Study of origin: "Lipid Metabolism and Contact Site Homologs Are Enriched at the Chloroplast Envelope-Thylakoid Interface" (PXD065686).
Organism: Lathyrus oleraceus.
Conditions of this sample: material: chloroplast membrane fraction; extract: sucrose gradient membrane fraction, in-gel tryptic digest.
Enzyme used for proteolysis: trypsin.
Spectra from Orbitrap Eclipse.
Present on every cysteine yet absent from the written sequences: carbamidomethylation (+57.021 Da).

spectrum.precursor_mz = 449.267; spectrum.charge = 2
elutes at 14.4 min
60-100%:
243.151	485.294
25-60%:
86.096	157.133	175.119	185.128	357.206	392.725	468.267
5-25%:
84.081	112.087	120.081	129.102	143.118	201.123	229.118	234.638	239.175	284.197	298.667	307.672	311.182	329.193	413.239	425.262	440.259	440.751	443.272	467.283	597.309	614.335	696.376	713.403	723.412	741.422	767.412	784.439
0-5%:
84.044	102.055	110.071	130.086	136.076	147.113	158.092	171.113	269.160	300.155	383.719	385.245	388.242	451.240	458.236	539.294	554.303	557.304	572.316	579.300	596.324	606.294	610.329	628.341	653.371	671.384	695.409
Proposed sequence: LAVEPGRR
Assignment confidence: high
Other contenders: -
Modifications: none
Monoisotopic mass: 896.5192 Da
Share of listed intensity explained: 83%
Bonds covered: 6 of 7
Source protein: Uncharacterized protein (KIW84_076701, A0A9D4W0K0)
Protein's organism: Pisum sativum
Observed mass: 896.519 Da
Residues whose order the peaks leave open: G6-R7
Assigned peaks: 84.044 (immonium E-18); 86.096 (immonium L/I); 102.055 (immonium E); 112.087 (immonium R-17); 143.118 (int AV-28); 157.133 (a2); 158.092 (y1-17); 171.113 (int AV); 175.119 (y1); 185.128 (b2); 201.123 (int VE-28); 229.118 (int VE); 234.638 (y4-17^2+); 243.151 (y4^2+); 284.197 (b3); 298.667 (y5-18^2+); 300.155 (int AVE); 307.672 (y5^2+); 311.182 (int PGR); 357.206 (y6^2+); 383.719 (y7-18^2+); 385.245 (a4); 388.242 (y3); 392.725 (y7^2+); 413.239 (b4); 440.259 (prec-18^2+); 440.751 (prec-17^2+); 467.283 (y4-18); 468.267 (y4-17); 485.294 (y4); 596.324 (y5-18); 597.309 (y5-17); 614.335 (y5); 696.376 (y6-17); 713.403 (y6); 723.412 (b7); 767.412 (y7-17); 784.439 (y7)